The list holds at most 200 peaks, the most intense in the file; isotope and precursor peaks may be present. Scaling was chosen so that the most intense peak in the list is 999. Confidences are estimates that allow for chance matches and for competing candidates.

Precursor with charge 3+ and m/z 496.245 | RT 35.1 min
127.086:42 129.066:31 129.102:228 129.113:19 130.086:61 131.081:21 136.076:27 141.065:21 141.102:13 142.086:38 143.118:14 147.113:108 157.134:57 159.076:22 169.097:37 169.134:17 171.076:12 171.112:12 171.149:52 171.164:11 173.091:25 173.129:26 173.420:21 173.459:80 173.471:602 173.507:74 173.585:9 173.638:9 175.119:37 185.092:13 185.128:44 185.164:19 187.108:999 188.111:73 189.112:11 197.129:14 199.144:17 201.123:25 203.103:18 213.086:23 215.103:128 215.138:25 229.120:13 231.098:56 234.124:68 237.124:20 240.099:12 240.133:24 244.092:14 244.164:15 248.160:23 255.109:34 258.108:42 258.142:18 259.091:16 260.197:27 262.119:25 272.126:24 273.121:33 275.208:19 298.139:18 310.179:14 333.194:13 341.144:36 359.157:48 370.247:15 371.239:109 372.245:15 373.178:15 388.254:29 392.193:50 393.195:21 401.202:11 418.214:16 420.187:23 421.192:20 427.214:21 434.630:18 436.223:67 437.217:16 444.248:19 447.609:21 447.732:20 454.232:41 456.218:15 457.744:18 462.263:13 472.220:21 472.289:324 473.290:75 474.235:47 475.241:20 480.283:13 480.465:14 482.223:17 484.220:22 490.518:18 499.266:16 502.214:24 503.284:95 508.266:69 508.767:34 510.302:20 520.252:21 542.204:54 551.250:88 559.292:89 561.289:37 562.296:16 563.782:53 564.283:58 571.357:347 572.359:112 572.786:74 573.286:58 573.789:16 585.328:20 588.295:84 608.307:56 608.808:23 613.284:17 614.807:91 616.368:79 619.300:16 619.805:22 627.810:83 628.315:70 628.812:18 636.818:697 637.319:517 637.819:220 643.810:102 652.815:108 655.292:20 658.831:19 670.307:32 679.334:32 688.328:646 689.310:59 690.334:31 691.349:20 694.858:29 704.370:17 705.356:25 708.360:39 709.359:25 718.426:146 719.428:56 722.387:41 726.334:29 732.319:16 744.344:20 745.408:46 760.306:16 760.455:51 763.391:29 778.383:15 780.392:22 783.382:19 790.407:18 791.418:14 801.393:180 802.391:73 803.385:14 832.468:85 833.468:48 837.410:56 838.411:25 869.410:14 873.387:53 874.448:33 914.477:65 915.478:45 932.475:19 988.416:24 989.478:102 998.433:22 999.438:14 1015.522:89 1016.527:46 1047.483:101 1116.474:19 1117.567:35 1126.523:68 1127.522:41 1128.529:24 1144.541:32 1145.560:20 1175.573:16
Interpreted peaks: 147.113 is y1, 275.208 is y2, 436.223 is y3, 551.250 is y4, 801.393 is y6, 401.202 is y6++, 914.477 is y7, 457.744 is y7++, 1015.522 is y8, 508.266 is y8++, 572.786 is y9++, 608.307 is y10++, 636.818 is y11++, 215.103 is b2, 272.126 is b3, 129.102 is y1-H2O, 130.086 is y1-NH3, 418.214 is y3-H2O, 783.382 is y6-H2O, 392.193 is y6-H2O++, 499.266 is y8-H2O++, 563.782 is y9-H2O++, 627.810 is y11-H2O++, 187.108 is a2, 240.099 is internal GAE-H2O, 258.108 is internal GAE, 359.157 is internal GAET, 542.204 is internal HDC(cm)K, 188.111 is a2 13C, 189.112 is a2 13C2, 508.767 is y8++ 13C, 564.283 is y9-H2O++ 13C, 573.286 is y9++ 13C, 573.789 is y9++ 13C2, 608.808 is y10++ 13C, 628.315 is y11-H2O++ 13C, 628.812 is y11-H2O++ 13C2, 637.319 is y11++ 13C, 637.819 is y11++ 13C2, 802.391 is y6 13C, 915.478 is y7 13C, 1016.527 is y8 13C
Leading candidate: DVGAETLLHDC(cm)KK
Estimated probability: 0.99
Chemical formula: C62H103N17O23S; Theoretical neutral mass: 1485.7133 Da; Share of listed intensity explained: 41%; Bond coverage: 10 of 12; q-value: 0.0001; Measured neutral mass: 1485.713 Da; Order not fixed by the main ion series: D1-V2, L8-H9

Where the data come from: Species sampled: Sus scrofa. Conditions of this sample: material: vocal fold; treatment: native (not decellularized). Proteins were cut into peptides with trypsin. Instrument of acquisition: Orbitrap Fusion.